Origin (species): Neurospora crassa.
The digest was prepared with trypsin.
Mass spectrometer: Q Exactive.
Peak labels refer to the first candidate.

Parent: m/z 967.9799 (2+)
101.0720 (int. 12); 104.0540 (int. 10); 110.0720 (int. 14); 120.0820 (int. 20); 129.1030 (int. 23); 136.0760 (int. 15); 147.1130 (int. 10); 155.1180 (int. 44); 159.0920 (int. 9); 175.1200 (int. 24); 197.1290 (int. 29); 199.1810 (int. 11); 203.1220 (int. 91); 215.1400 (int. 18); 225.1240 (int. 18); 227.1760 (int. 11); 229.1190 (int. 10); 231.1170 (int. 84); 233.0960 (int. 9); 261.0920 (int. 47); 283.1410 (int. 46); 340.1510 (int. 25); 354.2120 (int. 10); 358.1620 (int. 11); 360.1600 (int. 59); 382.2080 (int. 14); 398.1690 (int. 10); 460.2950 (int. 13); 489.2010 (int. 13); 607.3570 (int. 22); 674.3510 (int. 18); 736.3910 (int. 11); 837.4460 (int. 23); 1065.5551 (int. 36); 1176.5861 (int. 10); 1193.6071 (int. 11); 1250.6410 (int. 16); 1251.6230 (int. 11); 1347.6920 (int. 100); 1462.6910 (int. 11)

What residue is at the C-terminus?
R = arginine.

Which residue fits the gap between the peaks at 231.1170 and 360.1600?
The gap amounts to 129.0430; the matching residue is glutamate (E) at residue mass 129.0426.

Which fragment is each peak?
175.1200 y1, 460.2950 y4, 607.3570 y5, 736.3910 y6, 837.4460 y7, 1065.5551 y9, 1193.6071 y10, 1250.6410 y11, 1347.6920 y12, 674.3510 y12²⁺, 231.1170 b2, 360.1600 b3, 1176.5861 y10-NH3, 203.1220 a2, 229.1190 internal ID, 233.0960 internal ME-CO, 261.0920 internal ME, 283.1410 internal PGQ, 340.1510 internal EID-H2O, 358.1620 internal EID, 382.2080 internal PGQV, 398.1690 internal DPGQ, 489.2010 internal MEID, 101.0720 immonium Q, 104.0540 immonium M, 120.0820 immonium F

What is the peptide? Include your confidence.
* VMEIDPGQVETEFSVVR (0.99)

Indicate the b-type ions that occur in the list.
b2 and b3.

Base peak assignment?
The peak at m/z 1347.6920 is y12: the last 12 residues (PGQVETEFSVVR), charge 1+.

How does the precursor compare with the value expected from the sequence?
Theoretical m/z = 967.9800, thus error = -0.1 ppm.